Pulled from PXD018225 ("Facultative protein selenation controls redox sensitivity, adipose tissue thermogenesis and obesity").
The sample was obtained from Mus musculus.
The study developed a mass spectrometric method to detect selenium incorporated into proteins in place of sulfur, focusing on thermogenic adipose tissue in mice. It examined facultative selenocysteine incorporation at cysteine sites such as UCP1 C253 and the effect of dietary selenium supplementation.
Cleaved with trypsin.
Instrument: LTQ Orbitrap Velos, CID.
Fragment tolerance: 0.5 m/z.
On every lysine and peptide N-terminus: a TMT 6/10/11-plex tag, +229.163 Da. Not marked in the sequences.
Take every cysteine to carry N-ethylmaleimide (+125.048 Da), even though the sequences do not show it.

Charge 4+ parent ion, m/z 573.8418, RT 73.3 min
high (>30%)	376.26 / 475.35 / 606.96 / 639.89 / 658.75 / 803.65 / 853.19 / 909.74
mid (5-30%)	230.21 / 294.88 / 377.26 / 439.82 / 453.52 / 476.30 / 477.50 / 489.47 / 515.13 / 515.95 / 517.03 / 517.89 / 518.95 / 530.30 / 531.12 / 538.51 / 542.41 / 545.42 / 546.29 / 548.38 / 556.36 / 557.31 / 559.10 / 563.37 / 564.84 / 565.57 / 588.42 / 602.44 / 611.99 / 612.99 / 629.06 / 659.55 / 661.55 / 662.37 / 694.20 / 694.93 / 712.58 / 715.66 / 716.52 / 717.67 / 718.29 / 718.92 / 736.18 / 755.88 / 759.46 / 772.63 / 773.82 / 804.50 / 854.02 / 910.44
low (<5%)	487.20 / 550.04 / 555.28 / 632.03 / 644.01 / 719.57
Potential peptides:
* AEISEFAPPHTPVVLVK - 0.99
Monoisotopic mass: 2291.3295 Da
Precursor mass error: +3.7 ppm
Matched intensity: 37%
Measured neutral mass: 2291.338 Da
Identified fragments:
853.19  b14^2
376.26  y1
803.65  b13^2
909.74  b15^2
475.35  y2
658.75  y10^2
588.42  y3
694.20  y11^2
476.30  y2 isotope
294.88  y3^2
377.26  y1 isotope
759.46  b5